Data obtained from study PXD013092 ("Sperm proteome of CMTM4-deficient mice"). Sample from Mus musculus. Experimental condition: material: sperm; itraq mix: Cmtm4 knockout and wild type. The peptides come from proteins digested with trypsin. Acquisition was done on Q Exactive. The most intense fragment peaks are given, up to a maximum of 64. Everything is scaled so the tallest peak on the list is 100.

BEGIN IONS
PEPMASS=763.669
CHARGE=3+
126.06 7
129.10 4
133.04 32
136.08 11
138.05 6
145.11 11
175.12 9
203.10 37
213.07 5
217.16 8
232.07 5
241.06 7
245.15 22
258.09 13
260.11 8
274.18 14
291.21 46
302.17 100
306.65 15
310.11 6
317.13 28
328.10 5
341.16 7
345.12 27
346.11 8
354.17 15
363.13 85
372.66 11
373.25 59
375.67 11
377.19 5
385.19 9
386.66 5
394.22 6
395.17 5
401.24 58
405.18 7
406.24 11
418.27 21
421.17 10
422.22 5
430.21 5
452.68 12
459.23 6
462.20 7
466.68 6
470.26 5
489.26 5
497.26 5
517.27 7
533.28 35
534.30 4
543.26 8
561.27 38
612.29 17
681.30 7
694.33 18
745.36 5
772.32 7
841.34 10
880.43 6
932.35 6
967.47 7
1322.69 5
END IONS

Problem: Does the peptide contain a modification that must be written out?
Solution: Yes, report an iTRAQ 4-plex tag on the N-terminus, carbamidomethylation on C5, carbamidomethylation on C6, carbamidomethylation on C13 and an iTRAQ 4-plex tag on K16.

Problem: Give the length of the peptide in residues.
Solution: The peptide is 16 residues long.

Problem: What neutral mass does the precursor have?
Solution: Subtract 1.00728 from the m/z and multiply the result by 3: 2287.985 Da.

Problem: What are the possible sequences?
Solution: {"[+144.1021]-THNDC[+57.0215]C[+57.0215]INYSSVC[+57.0215]QDK[+144.1021]": "confident, 99%"}

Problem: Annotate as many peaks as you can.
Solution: {"133.04": "Imm-C(cam)", "136.08": "Imm-Y", "145.11": "intact tag", "291.21": "y1", "306.65": "b4(2+)", "386.66": "b5(2+)", "406.24": "y2", "466.68": "b6(2+)", "497.26": "b3", "517.27": "y3-NH3", "534.30": "y3", "612.29": "b4", "694.33": "y4", "772.32": "b5", "880.43": "y6", "932.35": "b6", "967.47": "y7"}

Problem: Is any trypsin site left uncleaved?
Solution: Zero.

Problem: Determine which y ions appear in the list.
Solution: y1, y2, y3, y4, y6 and y7.